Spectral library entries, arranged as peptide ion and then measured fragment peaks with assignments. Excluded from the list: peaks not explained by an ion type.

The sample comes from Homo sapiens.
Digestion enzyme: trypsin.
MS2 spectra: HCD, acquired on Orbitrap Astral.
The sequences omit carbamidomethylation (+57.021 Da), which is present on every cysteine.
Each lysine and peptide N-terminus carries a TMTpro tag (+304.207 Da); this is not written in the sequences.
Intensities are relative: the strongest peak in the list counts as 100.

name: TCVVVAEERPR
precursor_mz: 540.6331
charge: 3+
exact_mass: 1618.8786
mass_to_charge: [112.087,175.119,199.144,214.639,255.146,270.155,272.172,279.160,379.201,406.263,411.247,428.274,428.734,534.958,557.315,566.291,607.816,637.365,665.360,686.352,723.385,740.366,757.392,764.429,839.435,856.463,934.537,938.498,955.533,1037.575,1054.601]
I: [22,22,9,19,13,12,36,31,25,27,8,13,16,9,32,85,11,22,100,16,11,64,50,25,36,55,9,20,16,11,12]
ann: ["imm(R-NH3)","y(1)","VV internal","y(3)^2","y(2)-NH3","y(4)-H2O^2","y(2)","y(4)^2","y(6)^2","b(1)","y(3)-NH3","y(3)","y(7)^2","precursor-NH3^3","y(4)","b(2)","y(10)^2","a(3)","b(3)","y(5)","b(10)^2","y(6)-NH3","y(6)","b(4)","y(7)-NH3","y(7)","b(6)","y(8)-NH3","y(8)","y(9)-NH3","y(9)"]
Estimated confidence: very high

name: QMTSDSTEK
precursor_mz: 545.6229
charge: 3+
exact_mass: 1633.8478
mass_to_charge: [161.092,171.076,175.071,189.087,203.066,203.102,231.098,233.096,281.680,286.102,304.113,305.214,405.279,433.273,451.319,536.317,539.617,562.351,564.314,580.362,637.367,647.350,665.360,681.410,734.382,752.392,768.447,867.418,883.467,936.445,954.458,1037.487]
I: [5,21,3,9,13,9,4,5,9,9,6,16,8,99,100,8,4,14,83,65,6,13,25,20,5,11,5,34,4,9,6,4]
ann: ["TS-CO internal","TS-H2O internal","SD-CO internal","TS internal","SD internal","TE-CO internal","TE internal","MT internal","y(2)-H2O^2","TSD-H2O internal","TSD internal","tag ion","a(1)","b(1)","y(1)","a(2)","precursor-H2O^3","y(2)-H2O","b(2)","y(2)","a(3)","b(3)-H2O","b(3)","y(3)","b(4)-H2O","b(4)","y(4)","b(5)","y(5)","b(6)-H2O","b(6)","b(7)-H2O"]
Estimated confidence: very high